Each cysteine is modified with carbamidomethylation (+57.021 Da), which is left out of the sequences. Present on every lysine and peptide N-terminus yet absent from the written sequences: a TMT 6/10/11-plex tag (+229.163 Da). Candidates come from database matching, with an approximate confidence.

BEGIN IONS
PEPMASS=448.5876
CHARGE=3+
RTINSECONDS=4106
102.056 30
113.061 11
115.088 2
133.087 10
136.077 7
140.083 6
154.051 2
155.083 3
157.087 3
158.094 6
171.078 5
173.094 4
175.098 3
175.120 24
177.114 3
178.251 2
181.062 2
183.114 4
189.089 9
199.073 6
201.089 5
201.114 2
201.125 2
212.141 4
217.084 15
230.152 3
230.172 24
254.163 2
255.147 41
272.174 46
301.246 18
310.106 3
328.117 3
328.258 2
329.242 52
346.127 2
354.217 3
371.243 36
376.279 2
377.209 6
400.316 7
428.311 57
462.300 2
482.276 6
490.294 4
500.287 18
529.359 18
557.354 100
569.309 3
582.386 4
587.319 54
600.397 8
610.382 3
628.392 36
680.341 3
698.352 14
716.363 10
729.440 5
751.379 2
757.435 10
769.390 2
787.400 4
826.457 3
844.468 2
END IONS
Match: VVEAESEVPR (secure)
Mods: only the fixed ones
Elemental formula: C55[13C]4H99N14[15N]O20
Mass error: +8.5 ppm
Explained intensity: 87%
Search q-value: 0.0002
Source protein: Flotillin-like protein FloA (floA, B8FYJ9)
Protein positions: 278-287
Taxon: Desulfitobacterium hafniense
Precursor neutral mass: 1342.741 Da
Explained peaks:
m/z 102.056: immonium E
m/z 158.094: y1-NH3
m/z 173.094: int(EA-CO)
m/z 175.120: y1
m/z 189.089: int(ES-CO)
m/z 199.073: int(ES-H2O)
m/z 201.089: int(EA)
m/z 217.084: int(ES)
m/z 230.172: cleaved tag
m/z 254.163: y2-H2O
m/z 255.147: y2-NH3
m/z 272.174: y2
m/z 301.246: a1
m/z 328.117: int(ESE-H2O)
m/z 329.242: b1
m/z 346.127: int(ESE)
m/z 354.217: y3-NH3
m/z 371.243: y3
m/z 400.316: a2
m/z 428.311: b2
m/z 482.276: y4-H2O
m/z 500.287: y4
m/z 529.359: a3
m/z 557.354: b3
m/z 569.309: y5-H2O
m/z 587.319: y5
m/z 600.397: a4
m/z 610.382: b4-H2O
m/z 628.392: b4
m/z 698.352: y6-H2O
m/z 716.363: y6
m/z 729.440: a5
m/z 757.435: b5
m/z 769.390: y7-H2O
m/z 787.400: y7
m/z 826.457: b6-H2O
m/z 844.468: b6

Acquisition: The sample was taken from Desulfitobacterium hafniense DCB-2. Conditions of this sample: strain: DCB-2; material: cells; extract: OFF-Gel peptide fraction; fraction: 01. Digestion of the proteins employed trypsin. Spectra from Orbitrap Fusion Lumos, fragmentation method HCD.